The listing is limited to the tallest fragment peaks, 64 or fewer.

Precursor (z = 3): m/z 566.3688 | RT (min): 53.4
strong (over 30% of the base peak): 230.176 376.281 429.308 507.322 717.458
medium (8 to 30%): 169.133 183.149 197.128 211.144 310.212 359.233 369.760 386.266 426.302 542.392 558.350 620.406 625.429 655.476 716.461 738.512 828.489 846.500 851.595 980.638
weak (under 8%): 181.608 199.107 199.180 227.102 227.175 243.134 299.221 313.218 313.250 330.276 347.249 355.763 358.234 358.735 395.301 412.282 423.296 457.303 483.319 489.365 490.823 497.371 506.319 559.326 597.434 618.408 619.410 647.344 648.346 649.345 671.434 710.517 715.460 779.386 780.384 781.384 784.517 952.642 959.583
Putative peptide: AK[+229.1629]PVLLEPIMK[+229.1629]
Confidence: near certain
Alternative assignments: n/a
Mods: a TMT 6/10/11-plex tag on K2 and a TMT 6/10/11-plex tag on K11
Molecular formula: C74[13C]8H143N15[15N]2O18S
Precursor error: +7.0 ppm
Share of listed intensity explained: 74%
Measured neutral mass: 1696.085 Da
Stretches of unproven order: A1-K2, P3-V4
Marked peaks: 169.133 -> internal PV-28, 183.149 -> internal PI-28, 197.128 -> internal PV, 199.107 -> internal EP-28, 199.180 -> internal LL-28, 211.144 -> internal PI, 227.102 -> internal EP, 227.175 -> internal LL, 243.134 -> internal LE, 310.212 -> internal PVL, 313.218 -> b4(2+), 359.233 -> y4(2+), 369.760 -> b5(2+), 376.281 -> y1, 412.282 -> b2-17, 423.296 -> internal PVLL, 426.302 -> b6(2+), 429.308 -> b2, 490.823 -> b7(2+), 507.322 -> y2, 597.434 -> a4, 620.406 -> y3, 625.429 -> b4, 710.517 -> a5, 717.458 -> y4, 738.512 -> b5, 828.489 -> y5-18, 846.500 -> y5, 851.595 -> b6, 952.642 -> a7, 959.583 -> y6, 980.638 -> b7

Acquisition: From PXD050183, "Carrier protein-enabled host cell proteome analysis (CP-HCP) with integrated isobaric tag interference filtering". The specimen is from Escherichia coli. Digestion protease: trypsin. Fragmentation: HCD; instrument: Orbitrap Fusion.